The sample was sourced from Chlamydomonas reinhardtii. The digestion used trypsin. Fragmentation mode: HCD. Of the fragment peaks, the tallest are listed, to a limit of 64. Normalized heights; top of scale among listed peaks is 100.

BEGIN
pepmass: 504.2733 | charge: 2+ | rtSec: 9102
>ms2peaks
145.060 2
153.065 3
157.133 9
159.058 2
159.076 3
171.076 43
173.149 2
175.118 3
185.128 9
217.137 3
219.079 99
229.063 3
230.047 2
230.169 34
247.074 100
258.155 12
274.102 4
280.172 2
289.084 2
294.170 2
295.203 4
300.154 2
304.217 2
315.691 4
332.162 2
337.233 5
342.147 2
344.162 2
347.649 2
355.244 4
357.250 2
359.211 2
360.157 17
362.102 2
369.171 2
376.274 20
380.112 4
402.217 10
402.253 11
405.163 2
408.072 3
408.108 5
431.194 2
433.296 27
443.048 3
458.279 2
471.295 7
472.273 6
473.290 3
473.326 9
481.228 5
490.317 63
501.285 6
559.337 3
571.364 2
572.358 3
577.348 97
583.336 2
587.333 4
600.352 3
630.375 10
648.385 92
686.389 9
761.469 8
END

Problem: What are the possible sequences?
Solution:
1. DMIASGGK[+229.1629]	confident

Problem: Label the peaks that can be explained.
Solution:
145.06 → SG internal
157.13 → IA-CO internal
159.08 → AS internal
185.13 → IA internal
219.08 → a2
229.06 → b2-H2O
230.17 → intact tag
247.07 → b2
280.17 → y4-H2O²⁺
315.69 → y5-H2O²⁺
332.16 → a3
342.15 → b3-H2O
360.16 → b3
376.27 → y1
431.19 → b4
433.30 → y2
473.29 → y3-NH3
490.32 → y3
559.34 → y4-H2O
577.35 → y4
630.38 → y5-H2O
648.39 → y5
761.47 → y6

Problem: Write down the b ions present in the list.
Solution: b2, b3 and b4.